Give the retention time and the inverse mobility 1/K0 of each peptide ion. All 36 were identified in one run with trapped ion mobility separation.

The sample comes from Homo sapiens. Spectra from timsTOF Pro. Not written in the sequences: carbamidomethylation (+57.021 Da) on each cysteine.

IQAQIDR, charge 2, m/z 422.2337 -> 1/K0 0.770, RT 22.0 min
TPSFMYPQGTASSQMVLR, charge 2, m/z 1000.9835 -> 1/K0 1.203, RT 66.8 min
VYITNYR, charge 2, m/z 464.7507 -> 1/K0 0.832, RT 32.1 min
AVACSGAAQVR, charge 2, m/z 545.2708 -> 1/K0 0.862, RT 19.1 min
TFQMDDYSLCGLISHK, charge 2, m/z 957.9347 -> 1/K0 1.189, RT 72.9 min
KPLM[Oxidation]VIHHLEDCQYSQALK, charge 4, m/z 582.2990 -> 1/K0 0.872, RT 42.9 min
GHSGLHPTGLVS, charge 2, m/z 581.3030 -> 1/K0 0.909, RT 28.1 min
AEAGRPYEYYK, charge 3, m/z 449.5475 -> 1/K0 0.759, RT 25.6 min
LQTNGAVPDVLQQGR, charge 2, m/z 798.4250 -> 1/K0 1.043, RT 52.6 min
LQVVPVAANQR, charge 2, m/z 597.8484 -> 1/K0 0.900, RT 41.4 min
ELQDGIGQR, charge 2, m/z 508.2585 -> 1/K0 0.853, RT 26.7 min
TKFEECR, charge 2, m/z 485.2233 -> 1/K0 0.815, RT 4.3 min
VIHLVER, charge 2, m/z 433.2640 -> 1/K0 0.812, RT 24.5 min
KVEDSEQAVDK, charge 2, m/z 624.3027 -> 1/K0 0.896, RT 12.5 min
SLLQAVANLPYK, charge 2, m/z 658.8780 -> 1/K0 1.010, RT 75.6 min
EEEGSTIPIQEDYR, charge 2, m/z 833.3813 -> 1/K0 1.061, RT 46.7 min
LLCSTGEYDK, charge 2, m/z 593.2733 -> 1/K0 0.904, RT 30.3 min
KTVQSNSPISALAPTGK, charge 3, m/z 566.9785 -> 1/K0 0.810, RT 40.4 min
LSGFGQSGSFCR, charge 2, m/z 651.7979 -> 1/K0 0.938, RT 41.9 min
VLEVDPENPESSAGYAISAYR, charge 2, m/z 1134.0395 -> 1/K0 1.251, RT 68.8 min
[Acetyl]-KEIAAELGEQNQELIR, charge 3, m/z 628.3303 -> 1/K0 0.877, RT 50.3 min
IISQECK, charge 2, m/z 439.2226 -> 1/K0 0.785, RT 15.6 min
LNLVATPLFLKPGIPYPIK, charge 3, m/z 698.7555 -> 1/K0 0.910, RT 92.0 min
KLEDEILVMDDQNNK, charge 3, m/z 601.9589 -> 1/K0 0.824, RT 53.5 min
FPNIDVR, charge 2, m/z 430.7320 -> 1/K0 0.793, RT 47.4 min
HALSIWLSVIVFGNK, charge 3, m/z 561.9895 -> 1/K0 0.812, RT 104.6 min
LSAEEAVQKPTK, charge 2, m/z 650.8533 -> 1/K0 0.988, RT 25.1 min
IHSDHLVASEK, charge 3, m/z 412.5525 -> 1/K0 0.784, RT 13.8 min
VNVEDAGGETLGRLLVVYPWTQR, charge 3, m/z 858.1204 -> 1/K0 1.070, RT 103.6 min
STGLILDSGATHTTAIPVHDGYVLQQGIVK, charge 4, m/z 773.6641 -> 1/K0 1.075, RT 70.2 min
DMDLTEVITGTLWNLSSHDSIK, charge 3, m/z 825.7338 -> 1/K0 1.040, RT 107.8 min
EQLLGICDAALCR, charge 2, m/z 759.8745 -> 1/K0 1.040, RT 64.5 min
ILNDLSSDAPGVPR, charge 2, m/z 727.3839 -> 1/K0 1.031, RT 53.8 min
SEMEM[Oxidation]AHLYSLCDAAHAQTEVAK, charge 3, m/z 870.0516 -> 1/K0 1.094, RT 49.9 min
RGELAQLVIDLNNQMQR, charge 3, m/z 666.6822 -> 1/K0 0.875, RT 77.5 min
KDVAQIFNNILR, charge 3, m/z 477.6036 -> 1/K0 0.789, RT 68.9 min